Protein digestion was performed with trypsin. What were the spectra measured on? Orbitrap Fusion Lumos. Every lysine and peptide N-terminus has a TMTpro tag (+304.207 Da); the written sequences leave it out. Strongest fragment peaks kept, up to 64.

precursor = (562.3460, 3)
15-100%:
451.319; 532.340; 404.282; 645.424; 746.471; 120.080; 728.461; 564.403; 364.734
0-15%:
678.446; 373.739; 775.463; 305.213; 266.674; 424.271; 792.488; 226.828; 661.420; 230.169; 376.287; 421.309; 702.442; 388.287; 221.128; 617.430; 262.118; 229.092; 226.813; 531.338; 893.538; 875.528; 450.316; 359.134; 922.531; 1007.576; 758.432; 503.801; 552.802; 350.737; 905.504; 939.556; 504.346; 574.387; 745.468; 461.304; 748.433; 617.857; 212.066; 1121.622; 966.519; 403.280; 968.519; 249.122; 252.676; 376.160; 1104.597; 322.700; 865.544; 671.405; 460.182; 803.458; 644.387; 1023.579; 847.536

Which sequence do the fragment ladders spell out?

The 3+ precursor ion, m/z 562.3460, has neutral mass 1684.016 Da.

y ions in order from the C-terminus, measured from water plus a proton (19.018):
y1 451.319: +432.301 = K(+304.21)
y2 564.403: +113.084 = L/I
y3 678.446: +114.043 = N
y4 792.488: +114.042 = N
y5 939.556: +147.068 = F
Final y -> MH+: 745.47 = a stretch of undetermined residues

b ladder from the N-terminus, baseline proton = 1.007:
b1 404.282: +403.275 = V with the terminal +304.21
b2 532.340: +128.058 = Q
b3 645.424: +113.084 = L/I
b4 746.471: +101.047 = T
b5 893.538: +147.067 = F
b6 1007.576: +114.038 = N
b7 1121.622: +114.046 = N
From: last b ion; to: whole peptide (MH+ - H2O); difference: 545.39 = a gap (could be K(+304.21) + L/I, in either order)

The peptide that matches is VQLTFNNLK, with a calculated mass of 1684.017 Da. Note that the steps do not separate L from I.

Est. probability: 0.85
Competing matches: VQITFNNLK - 0.10
Marked peaks (top candidate): 451.319 -> y1; 564.403 -> y2; 678.446 -> y3; 792.488 -> y4; 939.556 -> y5; 404.282 -> b1; 532.340 -> b2; 645.424 -> b3; 746.471 -> b4; 893.538 -> b5; 1007.576 -> b6; 1121.622 -> b7; 661.420 -> y3-NH3; 775.463 -> y4-NH3; 922.531 -> y5-NH3; 1023.579 -> y6-NH3; 728.461 -> b4-H2O; 875.528 -> b5-H2O; 1104.597 -> b7-NH3; 376.287 -> a1; 504.346 -> a2; 617.430 -> a3; 865.544 -> a5; 221.128 -> TF-CO internal; 229.092 -> NN internal; 249.122 -> TF internal; 262.118 -> FN internal; 376.160 -> FNN internal; 120.080 -> F immonium; 305.213 -> intact tag